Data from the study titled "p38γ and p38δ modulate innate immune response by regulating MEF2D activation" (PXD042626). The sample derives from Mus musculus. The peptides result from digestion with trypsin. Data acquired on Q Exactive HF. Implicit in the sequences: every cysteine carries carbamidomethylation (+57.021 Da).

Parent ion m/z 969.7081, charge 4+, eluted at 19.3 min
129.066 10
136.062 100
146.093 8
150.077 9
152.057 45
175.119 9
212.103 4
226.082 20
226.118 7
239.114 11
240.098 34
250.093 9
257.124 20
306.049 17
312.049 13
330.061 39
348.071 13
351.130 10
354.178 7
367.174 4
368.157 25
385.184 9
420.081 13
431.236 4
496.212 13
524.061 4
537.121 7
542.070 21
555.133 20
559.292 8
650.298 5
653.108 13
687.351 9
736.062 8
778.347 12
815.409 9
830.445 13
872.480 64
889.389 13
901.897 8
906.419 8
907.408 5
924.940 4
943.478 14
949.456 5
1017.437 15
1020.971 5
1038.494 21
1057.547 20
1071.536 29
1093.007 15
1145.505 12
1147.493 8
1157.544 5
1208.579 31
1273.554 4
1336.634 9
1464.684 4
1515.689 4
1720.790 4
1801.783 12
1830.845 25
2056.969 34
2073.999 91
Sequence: QQQQQQHQQQQQQQPQQQQQQHQQQQQQQR (confidence 99%)
PTMs: none
Formula: C153H243N63O57
Calculated monoisotopic mass: 3874.8053 Da
Intensity explained: 44%
Backbone bonds with an ion: 16 of 29
From protein: TBC1 domain family member 5 (Tbc1d5, Q80XQ2)
Labelled peaks:
175.119  y1+ +R
431.236  y3+ +QQ
559.292  y4+ +Q
687.351  y5+ +Q
815.409  y6+ +Q
943.478  y7+ +Q
1071.536  y8+ +Q
1208.579  y9+ +H
1336.634  y10+ +Q
1464.684  y11+ +Q
1720.790  y13+ +QQ
924.940  y14++ +Q
2073.999  y16+ +PQ
257.124  b2+ +QQ
385.184  b3+ +Q
906.419  b7+
2056.969  y16-NH3+
1093.007  y17-NH3++
239.114  b2-H2O+
240.098  b2-NH3+
367.174  b3-H2O+
368.157  b3-NH3+
496.212  b4-NH3+
889.389  b7-NH3+
1017.437  b8-NH3+
1145.505  b9-NH3+
1273.554  b10-NH3+
226.118  int(QP)
354.178  int(QQP)